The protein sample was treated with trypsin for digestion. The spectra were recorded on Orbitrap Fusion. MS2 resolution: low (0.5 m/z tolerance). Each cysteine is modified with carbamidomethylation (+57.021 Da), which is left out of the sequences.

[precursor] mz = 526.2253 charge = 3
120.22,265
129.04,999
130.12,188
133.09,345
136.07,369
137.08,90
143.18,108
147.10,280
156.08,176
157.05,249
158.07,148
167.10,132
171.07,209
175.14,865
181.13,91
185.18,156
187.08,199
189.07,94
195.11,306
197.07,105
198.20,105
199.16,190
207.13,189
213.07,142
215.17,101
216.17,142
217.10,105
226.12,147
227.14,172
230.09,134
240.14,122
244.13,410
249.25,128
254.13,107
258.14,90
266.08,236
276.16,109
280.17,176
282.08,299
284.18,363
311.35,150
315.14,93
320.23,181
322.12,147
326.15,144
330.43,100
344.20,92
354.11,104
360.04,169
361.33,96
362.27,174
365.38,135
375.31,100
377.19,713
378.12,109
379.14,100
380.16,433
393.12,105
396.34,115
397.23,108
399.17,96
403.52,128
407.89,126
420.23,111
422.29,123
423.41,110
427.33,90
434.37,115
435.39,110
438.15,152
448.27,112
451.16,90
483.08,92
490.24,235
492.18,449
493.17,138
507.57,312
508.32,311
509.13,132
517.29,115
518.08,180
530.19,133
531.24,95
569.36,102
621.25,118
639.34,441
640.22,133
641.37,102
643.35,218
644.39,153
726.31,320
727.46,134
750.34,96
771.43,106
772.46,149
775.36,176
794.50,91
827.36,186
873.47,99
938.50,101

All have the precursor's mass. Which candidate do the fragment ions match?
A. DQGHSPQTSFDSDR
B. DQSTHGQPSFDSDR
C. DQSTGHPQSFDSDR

Candidate A: DQGHSPQTSFDSDR.

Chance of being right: 0.99
Interpreted peaks: 175.14 y1; 226.12 b2-H2O; 244.13 b2; 377.19 y3; 378.12 y3 M+1; 420.23 b4-H2O; 438.15 b4; 492.18 y4; 493.17 y4 M+1; 621.25 y5-H2O; 639.34 y5; 640.22 y5 M+1; 726.31 y6; 727.46 y6 M+1; 750.34 b7; 827.36 y7; 938.50 b9